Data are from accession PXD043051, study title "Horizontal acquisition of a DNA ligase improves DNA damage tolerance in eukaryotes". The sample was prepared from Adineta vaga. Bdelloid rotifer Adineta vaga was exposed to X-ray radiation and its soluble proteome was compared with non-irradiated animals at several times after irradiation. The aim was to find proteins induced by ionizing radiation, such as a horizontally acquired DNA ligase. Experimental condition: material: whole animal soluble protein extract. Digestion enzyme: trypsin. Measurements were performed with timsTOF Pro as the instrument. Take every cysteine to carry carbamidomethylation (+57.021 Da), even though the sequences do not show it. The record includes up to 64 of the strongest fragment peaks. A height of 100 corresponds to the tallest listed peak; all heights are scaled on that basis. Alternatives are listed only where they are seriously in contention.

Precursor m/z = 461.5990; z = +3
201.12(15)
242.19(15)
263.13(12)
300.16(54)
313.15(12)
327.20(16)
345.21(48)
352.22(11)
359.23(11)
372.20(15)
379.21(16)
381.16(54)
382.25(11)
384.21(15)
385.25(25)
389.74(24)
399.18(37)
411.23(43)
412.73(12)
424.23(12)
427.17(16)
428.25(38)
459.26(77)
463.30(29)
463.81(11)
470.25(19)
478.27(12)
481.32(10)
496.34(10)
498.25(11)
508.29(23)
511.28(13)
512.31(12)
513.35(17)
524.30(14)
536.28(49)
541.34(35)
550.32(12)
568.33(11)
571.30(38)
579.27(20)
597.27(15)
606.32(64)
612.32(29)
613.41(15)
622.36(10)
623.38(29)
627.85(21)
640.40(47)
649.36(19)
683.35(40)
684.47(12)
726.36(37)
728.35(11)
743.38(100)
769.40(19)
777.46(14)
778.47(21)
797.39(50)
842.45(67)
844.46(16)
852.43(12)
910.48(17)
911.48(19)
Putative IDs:
1) KLADIVHFNPTK [high, 99%]
Mods: none
Elemental formula: C64H103N17O17
Theoretical neutral mass: 1381.7718 Da
Share of listed intensity explained: 53%
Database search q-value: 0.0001
Observed mass: 1381.775 Da
Fragment ions:
201.12(15) [?]
242.19(15) [b2]
263.13(12) [?]
300.16(54) [LAD internal]
313.15(12) [NPT internal]
327.20(16) [y3-H2O]
345.21(48) [y3]
352.22(11) [?]
359.23(11) [?]
372.20(15) [y6(2+)]
379.21(16) [?]
381.16(54) [?]
382.25(11) [?]
384.21(15) [?]
385.25(25) [?]
389.74(24) [?]
399.18(37) [HFN internal]
411.23(43) [b4-NH3]
412.73(12) [y7-H2O(2+)]
424.23(12) [?]
427.17(16) [?]
428.25(38) [b4]
459.26(77) [y4]
463.30(29) [?]
463.81(11) [?]
470.25(19) [?]
478.27(12) [y8(2+)]
481.32(10) [?]
496.34(10) [?]
498.25(11) [?]
508.29(23) [?]
511.28(13) [b9-NH3(2+)]
512.31(12) [?]
513.35(17) [?]
524.30(14) [b5-NH3]
536.28(49) [?]
541.34(35) [b5]
550.32(12) [?]
568.33(11) [?]
571.30(38) [y10(2+)]
579.27(20) [?]
597.27(15) [?]
606.32(64) [y5]
612.32(29) [?]
613.41(15) [?]
622.36(10) [?]
623.38(29) [b6-NH3]
627.85(21) [y11(2+)]
640.40(47) [b6]
649.36(19) [?]
683.35(40) [?]
684.47(12) [?]
726.36(37) [y6-NH3]
728.35(11) [?]
743.38(100) [y6]
769.40(19) [?]
777.46(14) [b7]
778.47(21) [?]
797.39(50) [?]
842.45(67) [y7]
844.46(16) [?]
852.43(12) [?]
910.48(17) [?]
911.48(19) [?]